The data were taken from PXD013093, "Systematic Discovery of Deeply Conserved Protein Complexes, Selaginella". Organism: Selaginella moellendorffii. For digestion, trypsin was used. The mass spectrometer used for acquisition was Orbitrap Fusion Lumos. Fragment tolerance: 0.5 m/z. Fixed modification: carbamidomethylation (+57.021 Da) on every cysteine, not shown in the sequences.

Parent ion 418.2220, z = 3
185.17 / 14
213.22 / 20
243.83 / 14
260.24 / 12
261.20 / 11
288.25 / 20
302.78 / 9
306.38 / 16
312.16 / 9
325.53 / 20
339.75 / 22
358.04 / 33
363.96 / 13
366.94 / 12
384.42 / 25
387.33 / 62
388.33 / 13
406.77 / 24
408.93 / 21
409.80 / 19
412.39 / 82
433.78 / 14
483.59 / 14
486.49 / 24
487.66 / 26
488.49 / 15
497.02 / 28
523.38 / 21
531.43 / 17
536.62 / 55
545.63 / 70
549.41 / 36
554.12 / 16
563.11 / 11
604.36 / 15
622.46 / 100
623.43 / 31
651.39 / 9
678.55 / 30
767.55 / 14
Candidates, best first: {"SKDGSEYVVIR": "very high"}
Elemental formula: C54H89N15O19
Monoisotopic mass: 1251.6459 Da
Mass error: -1.4 ppm
Intensity explained: 30%
Cleavages seen: 4 of 10
Protein: 20 kDa chaperonin, chloroplastic (SELMODRAFT_100980, D8RTF6)
Protein positions: 177-187
Organism: Selaginella moellendorffii
Residues the ladder does not order: S1-E6, I10-R11
Peak assignments: 243.83 -> y4++, 288.25 -> y2, 302.78 -> b6++, 325.53 -> y5++, 384.42 -> b7++, 387.33 -> y3, 412.39 -> precursor-H2O+++, 483.59 -> b9++, 486.49 -> y4, 604.36 -> b6, 767.55 -> b7